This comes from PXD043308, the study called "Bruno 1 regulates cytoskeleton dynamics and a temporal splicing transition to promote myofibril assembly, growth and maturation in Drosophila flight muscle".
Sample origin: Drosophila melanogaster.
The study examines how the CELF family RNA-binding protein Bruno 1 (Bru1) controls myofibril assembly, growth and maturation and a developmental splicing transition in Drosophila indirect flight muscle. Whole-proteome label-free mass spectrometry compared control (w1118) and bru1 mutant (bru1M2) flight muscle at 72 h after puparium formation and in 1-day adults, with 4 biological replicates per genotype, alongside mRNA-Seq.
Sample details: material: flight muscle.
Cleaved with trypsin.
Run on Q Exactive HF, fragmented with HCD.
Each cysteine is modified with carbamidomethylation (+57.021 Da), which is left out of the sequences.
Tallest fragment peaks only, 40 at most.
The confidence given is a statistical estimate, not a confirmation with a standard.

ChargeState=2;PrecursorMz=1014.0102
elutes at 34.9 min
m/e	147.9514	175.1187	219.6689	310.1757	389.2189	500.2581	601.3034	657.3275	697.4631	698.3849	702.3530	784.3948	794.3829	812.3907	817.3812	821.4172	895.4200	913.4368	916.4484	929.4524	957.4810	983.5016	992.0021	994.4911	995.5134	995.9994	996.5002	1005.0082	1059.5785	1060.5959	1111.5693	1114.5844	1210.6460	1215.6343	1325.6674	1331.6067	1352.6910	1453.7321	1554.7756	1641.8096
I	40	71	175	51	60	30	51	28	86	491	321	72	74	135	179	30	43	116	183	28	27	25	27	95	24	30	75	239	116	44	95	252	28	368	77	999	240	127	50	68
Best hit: LGSQSTTHTVVVDTTHTSR [99%]
Molecular formula: C83H139N27O32
Theoretical neutral mass: 2026.0079 Da
Precursor error: -1.0 ppm
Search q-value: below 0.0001
Precursor neutral mass: 2026.006 Da
Identified fragments: 175.1187 is y1+, 500.2581 is y4+, 601.3034 is y5+, 657.3275 is b7-H2O+, 702.3530 is y6+, 784.3948 is a8+, 794.3829 is b8-H2O+, 812.3907 is b8+, 817.3812 is y7+, 821.4172 is y15++, 895.4200 is b9-H2O+, 913.4368 is b9+, 916.4484 is y8+, 994.4911 is b10-H2O+, 1005.0082 is prec-H2O++, 1111.5693 is b11+, 1114.5844 is y10+, 1210.6460 is b12+, 1215.6343 is y11+, 1325.6674 is b13+, 1352.6910 is y12+, 1453.7321 is y13+, 1554.7756 is y14+, 1641.8096 is y15+